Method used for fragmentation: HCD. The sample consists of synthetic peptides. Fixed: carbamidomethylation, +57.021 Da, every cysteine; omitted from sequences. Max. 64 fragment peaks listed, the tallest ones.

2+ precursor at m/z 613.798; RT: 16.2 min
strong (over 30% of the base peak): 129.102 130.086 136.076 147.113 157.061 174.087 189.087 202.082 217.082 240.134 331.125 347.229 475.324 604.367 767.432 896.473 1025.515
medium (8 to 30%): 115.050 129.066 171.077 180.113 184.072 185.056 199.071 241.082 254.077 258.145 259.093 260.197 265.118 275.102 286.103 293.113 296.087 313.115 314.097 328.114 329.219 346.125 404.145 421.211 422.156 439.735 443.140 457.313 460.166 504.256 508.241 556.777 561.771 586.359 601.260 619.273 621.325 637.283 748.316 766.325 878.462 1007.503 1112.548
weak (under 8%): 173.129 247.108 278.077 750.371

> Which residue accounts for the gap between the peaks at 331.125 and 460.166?
The match is glutamate (E): gap 129.041, residue mass 129.043.

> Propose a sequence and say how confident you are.
NSEEYEKSLK
Confidence in the match: 99%

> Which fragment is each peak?
129.102 is y1-H2O | 130.086 is y1-NH3 | 136.076 is immonium Y | 147.113 is y1 | 174.087 is a2 | 184.072 is b2-H2O | 185.056 is b2-NH3 | 189.087 is int. SE-CO | 199.071 is int. SE-H2O | 202.082 is b2 | 217.082 is int. SE | 240.134 is int. EK-H2O | 241.082 is int. EE-H2O | 258.145 is int. EK | 259.093 is int. EE | 260.197 is y2 | 265.118 is int. EY-CO | 275.102 is int. EY-H2O | 293.113 is int. EY | 313.115 is b3-H2O | 314.097 is b3-NH3 | 328.114 is int. SEE-H2O | 329.219 is y3-H2O | 331.125 is b3 | 346.125 is int. SEE | 347.229 is y3 | 404.145 is int. EEY-H2O | 421.211 is int. YEK | 422.156 is int. EEY | 439.735 is y7-H2O^2 | 443.140 is b4-NH3 | 457.313 is y4-H2O | 460.166 is b4 | 475.324 is y4 | 504.256 is y8-H2O^2 | 508.241 is int. YEKS | 556.777 is y9^2 | 586.359 is y5-H2O | 604.367 is y5 | 767.432 is y6 | 878.462 is y7-H2O | 896.473 is y7 | 1007.503 is y8-H2O | 1025.515 is y8 | 1112.548 is y9

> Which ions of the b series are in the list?
b2, b3 and b4.

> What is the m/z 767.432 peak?
That's y6 at m/z 767.432, in other words the last 6 residues (YEKSLK), charge 1+.

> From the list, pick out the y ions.
y1, y2, y3, y4, y5, y6, y7, y8 and y9.